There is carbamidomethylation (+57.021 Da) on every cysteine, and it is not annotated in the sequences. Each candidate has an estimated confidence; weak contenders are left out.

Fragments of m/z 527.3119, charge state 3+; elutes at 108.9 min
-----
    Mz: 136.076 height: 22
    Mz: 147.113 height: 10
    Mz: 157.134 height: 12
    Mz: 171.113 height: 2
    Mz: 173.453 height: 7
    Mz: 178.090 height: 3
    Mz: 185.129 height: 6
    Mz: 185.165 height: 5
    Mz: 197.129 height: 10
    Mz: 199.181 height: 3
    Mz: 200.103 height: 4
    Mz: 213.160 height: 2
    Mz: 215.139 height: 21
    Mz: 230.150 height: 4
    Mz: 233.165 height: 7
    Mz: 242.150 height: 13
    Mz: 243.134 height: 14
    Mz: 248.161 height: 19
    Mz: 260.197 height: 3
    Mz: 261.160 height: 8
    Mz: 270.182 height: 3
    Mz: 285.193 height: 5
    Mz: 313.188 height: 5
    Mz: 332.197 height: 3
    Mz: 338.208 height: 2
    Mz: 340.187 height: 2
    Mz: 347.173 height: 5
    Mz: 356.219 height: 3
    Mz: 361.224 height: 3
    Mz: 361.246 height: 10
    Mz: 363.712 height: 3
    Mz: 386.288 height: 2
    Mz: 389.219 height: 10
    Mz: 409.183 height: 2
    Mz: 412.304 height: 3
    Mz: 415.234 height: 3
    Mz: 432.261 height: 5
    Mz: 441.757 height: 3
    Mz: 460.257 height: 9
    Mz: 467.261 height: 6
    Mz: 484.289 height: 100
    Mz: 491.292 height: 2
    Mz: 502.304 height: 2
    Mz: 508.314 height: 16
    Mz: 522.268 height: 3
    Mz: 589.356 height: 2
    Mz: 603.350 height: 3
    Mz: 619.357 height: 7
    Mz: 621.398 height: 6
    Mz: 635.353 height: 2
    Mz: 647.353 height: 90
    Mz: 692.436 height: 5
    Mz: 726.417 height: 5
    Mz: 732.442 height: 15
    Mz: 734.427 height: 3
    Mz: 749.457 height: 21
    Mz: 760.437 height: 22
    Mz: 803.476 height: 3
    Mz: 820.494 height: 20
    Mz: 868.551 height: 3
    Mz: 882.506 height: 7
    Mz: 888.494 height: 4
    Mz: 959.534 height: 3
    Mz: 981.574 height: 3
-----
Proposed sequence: RVLDYIAGAIFITK
Confidence in the match: firm, 99%
Calculated monoisotopic mass: 1578.9134 Da
Precursor error: +0.3 ppm
Bonds covered: 10 of 13
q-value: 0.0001
Source protein: Cell division protein SepF (HMPREF0397_0089, D5RA54)
Residues: 45-58
Measured neutral mass: 1578.914 Da
Residues whose order the peaks leave open: R1-D4
Peak identities: 147.113 y1 | 248.161 y2 | 361.246 y3 | 508.314 y4 | 621.398 y5 | 692.436 y6 | 749.457 y7 | 820.494 y8 | 484.289 b4 | 647.353 b5 | 760.437 b6 | 888.494 b8 | 959.534 b9 | 230.150 y2-H2O | 491.292 y4-NH3 | 338.208 y6-NH3(2+) | 467.261 b4-NH3 | 619.357 a5 | 732.442 a6 | 157.134 int IA-CO | 185.129 int IA | 185.165 int VL-CO | 197.129 int IT-H2O | 200.103 int AGA | 213.160 int VL | 215.139 int IT | 233.165 int IF-CO | 242.150 int IAG | 261.160 int IF | 313.188 int IAGA | 332.197 int AIF | 389.219 int GAIF | 136.076 Imm-Y

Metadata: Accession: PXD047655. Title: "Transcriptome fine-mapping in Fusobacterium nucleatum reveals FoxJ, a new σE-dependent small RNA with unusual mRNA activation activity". This sample is of Fusobacterium nucleatum subsp. nucleatum ATCC 23726 origin. Protease used: trypsin. Fragmentation: HCD; instrument: Orbitrap Fusion.